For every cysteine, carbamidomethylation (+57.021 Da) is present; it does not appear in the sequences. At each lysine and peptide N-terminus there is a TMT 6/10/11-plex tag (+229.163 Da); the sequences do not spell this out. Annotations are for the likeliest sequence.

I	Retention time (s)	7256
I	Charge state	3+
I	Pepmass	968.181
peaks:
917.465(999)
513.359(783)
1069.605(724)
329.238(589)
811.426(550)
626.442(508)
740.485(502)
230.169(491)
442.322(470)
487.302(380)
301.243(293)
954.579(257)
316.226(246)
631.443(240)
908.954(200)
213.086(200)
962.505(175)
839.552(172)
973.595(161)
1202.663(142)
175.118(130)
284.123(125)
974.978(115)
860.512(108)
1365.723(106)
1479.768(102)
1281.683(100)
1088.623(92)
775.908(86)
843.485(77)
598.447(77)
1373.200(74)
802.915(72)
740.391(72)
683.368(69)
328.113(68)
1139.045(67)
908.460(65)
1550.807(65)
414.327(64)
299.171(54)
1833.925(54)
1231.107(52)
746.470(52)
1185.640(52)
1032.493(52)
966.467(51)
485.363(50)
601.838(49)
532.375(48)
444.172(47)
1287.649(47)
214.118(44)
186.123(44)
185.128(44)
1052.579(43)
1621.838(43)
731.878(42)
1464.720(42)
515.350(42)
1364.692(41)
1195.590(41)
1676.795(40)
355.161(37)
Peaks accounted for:
y1: 175.118
internal-IA: 185.128
internal-NV-CO: 186.123
internal-DP: 213.086
internal-NV: 214.118
whole tag: 230.169
internal-PDA: 284.123
internal-AIN: 299.171
a1: 301.243
y3++: 316.226
internal-DDP: 328.113
b1: 329.238
internal-PDAA: 355.161
a2: 414.327
b2: 442.322
internal-NVDD: 444.172
a3: 485.363
y6++: 487.302
b3: 513.359
y2-NH3: 515.350
y2: 532.375
a4: 598.447
y8++: 601.838
b4: 626.442
y3: 631.443
y9++: 683.368
y10-NH3++: 731.878
y10++: 740.391
b5: 740.485
y4: 746.470
y11++: 775.908
y12-NH3++: 802.915
y12++: 811.426
b6: 839.552
y5-NH3: 843.485
y5: 860.512
y14-H2O++: 908.460
y14-NH3++: 908.954
y14++: 917.465
b7: 954.579
p-NH3+++: 962.505
y15-NH3++: 966.467
y6: 973.595
y15++: 974.978
y16++: 1032.493
b8-NH3: 1052.579
b8: 1069.605
y7: 1088.623
y18++: 1139.045
y8-NH3: 1185.640
y19++: 1195.590
y8: 1202.663
y20++: 1231.107
b10: 1281.683
y21++: 1287.649
y9: 1365.723
y10: 1479.768
y11: 1550.807
y12: 1621.838
y14: 1833.925
Candidates:
1. VIAINVDDPDAANYNDINDVKR: 99%
Mods: only the fixed ones
Monoisotopic mass: 2901.5238 Da
Source protein: inorganic diphosphatase (PPA1, A0ABI7YW96)
Protein's organism: Felis catus
Observed mass: 2901.521 Da
Order not fixed by the main ion series: P9-D10

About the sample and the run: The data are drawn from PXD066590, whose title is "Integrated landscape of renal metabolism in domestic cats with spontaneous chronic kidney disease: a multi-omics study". The analysed material came from Felis catus. Conditions of this sample: material: kidney cortex. The proteins were cleaved with trypsin. Analysis was carried out on Orbitrap Fusion Lumos.